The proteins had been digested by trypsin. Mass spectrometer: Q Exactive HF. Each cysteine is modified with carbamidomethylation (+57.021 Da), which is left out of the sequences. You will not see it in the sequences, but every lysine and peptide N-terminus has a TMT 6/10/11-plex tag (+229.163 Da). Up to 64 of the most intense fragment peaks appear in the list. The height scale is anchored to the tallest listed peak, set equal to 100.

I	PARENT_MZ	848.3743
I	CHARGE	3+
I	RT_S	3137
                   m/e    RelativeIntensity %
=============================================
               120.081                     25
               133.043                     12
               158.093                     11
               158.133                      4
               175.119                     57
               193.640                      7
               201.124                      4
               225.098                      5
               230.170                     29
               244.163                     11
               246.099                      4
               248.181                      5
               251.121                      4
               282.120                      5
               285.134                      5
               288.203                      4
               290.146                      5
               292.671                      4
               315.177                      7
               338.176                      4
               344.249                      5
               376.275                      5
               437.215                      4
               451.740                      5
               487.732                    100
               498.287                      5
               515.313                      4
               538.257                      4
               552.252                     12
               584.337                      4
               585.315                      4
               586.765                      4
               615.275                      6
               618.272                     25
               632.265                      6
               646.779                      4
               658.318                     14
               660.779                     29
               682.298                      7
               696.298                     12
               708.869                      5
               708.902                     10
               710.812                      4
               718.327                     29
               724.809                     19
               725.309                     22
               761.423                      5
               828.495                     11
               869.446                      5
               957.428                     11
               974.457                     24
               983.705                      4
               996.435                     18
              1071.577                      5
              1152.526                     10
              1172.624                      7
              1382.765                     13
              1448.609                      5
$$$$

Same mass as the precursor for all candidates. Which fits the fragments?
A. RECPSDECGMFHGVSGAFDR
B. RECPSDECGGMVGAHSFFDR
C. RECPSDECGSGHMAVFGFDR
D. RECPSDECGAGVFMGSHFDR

D
How many b and y ions match? 11 for A, 11 for B, 11 for C and 17 for D.

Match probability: 0.99
Explained peaks: 120.081 Imm-F | 133.043 Imm-C(cam) | 158.093 y_1-NH3 | 175.119 y_1 | 193.640 b_1++ | 225.098 int SH | 230.170 whole tag | 282.120 int GSH | 285.134 int HF | 290.146 y_2 | 338.176 b_3++ | 437.215 y_3 | 487.732 b_6++ | 498.287 b_2-NH3 | 515.313 b_2 | 552.252 b_7++ | 632.265 b_8++ | 658.318 b_3-NH3 | 660.779 b_9++ | 696.298 b_10++ | 718.327 y_6 | 724.809 b_11++ | 725.309 b_11++ isotope | 957.428 b_6-NH3 | 974.457 b_6 | 996.435 y_8 | 1152.526 y_10 | 1448.609 b_11